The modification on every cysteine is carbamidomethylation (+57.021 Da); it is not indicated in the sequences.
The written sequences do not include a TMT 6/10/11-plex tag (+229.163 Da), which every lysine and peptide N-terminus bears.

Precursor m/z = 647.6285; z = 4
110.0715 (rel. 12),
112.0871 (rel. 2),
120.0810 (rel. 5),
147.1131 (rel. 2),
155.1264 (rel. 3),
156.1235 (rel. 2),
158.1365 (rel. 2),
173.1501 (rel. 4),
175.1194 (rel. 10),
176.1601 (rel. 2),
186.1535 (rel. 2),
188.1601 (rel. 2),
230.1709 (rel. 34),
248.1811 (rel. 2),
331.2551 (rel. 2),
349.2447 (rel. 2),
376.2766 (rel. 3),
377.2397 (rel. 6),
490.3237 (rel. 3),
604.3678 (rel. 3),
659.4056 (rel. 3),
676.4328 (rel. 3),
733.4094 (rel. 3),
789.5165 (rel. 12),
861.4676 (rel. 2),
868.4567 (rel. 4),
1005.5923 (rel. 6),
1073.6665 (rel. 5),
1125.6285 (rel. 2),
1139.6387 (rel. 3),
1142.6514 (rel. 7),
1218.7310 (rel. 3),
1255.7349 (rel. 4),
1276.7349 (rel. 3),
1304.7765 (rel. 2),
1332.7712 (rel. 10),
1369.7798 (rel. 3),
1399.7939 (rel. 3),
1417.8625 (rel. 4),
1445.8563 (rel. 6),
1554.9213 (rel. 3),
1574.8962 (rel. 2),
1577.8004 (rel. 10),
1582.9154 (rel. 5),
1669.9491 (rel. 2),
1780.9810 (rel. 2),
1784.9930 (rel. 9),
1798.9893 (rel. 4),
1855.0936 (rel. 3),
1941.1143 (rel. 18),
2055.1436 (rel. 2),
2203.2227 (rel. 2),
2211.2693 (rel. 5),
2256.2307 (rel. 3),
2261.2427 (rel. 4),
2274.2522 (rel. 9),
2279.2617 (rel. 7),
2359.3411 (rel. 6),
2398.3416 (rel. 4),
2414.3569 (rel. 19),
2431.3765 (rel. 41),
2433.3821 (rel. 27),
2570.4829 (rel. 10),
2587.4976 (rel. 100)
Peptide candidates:
1. FLNEQKNLHSEISGKR: 99%
Chemical formula: C106[13C]12H194N29[15N]3O32 | Calculated mass: 2586.4851 Da | Matched intensity: 55% | Bond coverage: 13 of 15 | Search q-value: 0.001 | Source protein: Desmoplakin (DSP, P15924) | Position in protein: 926-941 | Species: Homo sapiens | Stretches of unproven order: S13-K15
Labelled peaks: immonium H at 110.0715, immonium R-NH3 at 112.0871, immonium F at 120.0810, y1 at 175.1194, intact tag at 230.1709, a1 at 349.2447, b1 at 377.2397, b2 at 490.3237, b3 at 604.3678, y4-NH3 at 659.4056, y4 at 676.4328, b4 at 733.4094, y5 at 789.5165, b5 at 861.4676, y7 at 1005.5923, y8-NH3 at 1125.6285, y8 at 1142.6514, b6 at 1218.7310, y9 at 1255.7349, a7 at 1304.7765, b7 at 1332.7712, y10 at 1369.7798, a8 at 1417.8625, b8 at 1445.8563, a9 at 1554.9213, b9 at 1582.9154, b10 at 1669.9491, b11-H2O at 1780.9810, b11 at 1798.9893, y12 at 1855.0936, y15 at 2211.2693, precursor at 2587.4976

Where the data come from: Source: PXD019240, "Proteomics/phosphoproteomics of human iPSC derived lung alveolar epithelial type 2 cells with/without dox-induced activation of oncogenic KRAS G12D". The sample was sourced from Homo sapiens. The sample: strain: iPSC line with NKX2-1 GFP and SFTPC tdTomato reporters; material: iPSC-derived alveolar epithelial type 2 cells; genotype: doxycycline-inducible KRAS G12D in AAVS1; extract: whole proteome; tmt mix: doxycycline vs vehicle. Proteolytic enzyme: trypsin. For these measurements the instrument was Q Exactive HF-X. Multiply charged fragments may be listed at their singly charged m/z, since the data were charge-deconvoluted.